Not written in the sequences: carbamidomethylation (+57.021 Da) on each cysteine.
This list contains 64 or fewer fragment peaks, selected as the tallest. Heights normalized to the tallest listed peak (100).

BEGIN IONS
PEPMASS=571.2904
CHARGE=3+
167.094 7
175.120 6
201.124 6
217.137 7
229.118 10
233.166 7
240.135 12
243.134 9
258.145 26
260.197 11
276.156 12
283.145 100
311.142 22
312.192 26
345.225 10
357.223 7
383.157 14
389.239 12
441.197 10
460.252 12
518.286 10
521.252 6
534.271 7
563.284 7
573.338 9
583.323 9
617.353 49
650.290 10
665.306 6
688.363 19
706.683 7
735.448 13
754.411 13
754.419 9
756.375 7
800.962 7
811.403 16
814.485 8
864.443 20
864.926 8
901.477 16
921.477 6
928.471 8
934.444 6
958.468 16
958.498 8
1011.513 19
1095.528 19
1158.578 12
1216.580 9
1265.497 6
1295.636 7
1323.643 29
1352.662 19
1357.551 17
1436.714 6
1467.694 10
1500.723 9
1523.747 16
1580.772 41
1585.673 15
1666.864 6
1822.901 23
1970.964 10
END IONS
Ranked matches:
  RPEIGEEFHVELEK | almost certain
Modifications: none; Matched intensity: 28%; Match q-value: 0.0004; Protein: Pyruvate carboxylase (SMACR_05967, A0A8S8ZUM7); Position in protein: 1010-1023; Taxon: Sordaria macrospora; Peptide ends: one end was not made by the enzyme; Order not shown by the fragments: R1-I4, G5-E7, E13-K14
Assigned peaks:
240.135 b4-NH3^2
258.145 y2-H2O
276.156 y2
389.239 y3
518.286 y4
617.353 y5
754.411 y6
811.403 b7
901.477 y7
958.468 b8
1095.528 b9
1216.580 y10
1295.636 a11
1323.643 b11
1436.714 b12

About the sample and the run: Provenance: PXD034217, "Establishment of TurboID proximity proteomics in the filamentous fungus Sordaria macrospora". Sample organism: Sordaria macrospora. Sample details: material: mycelium; medium: Sordaria Westergaard's medium with 50 nM biotin and 40 mg/L arginine; time: 4 days growth; treatment: biotin boost 10 µM, 30 min; extract: biotin affinity purification (Strep-Tactin). Enzyme: trypsin. The mass spectrometer used for acquisition was Q Exactive HF. Fragments with a clear isotope pattern were recalculated as singly charged ions.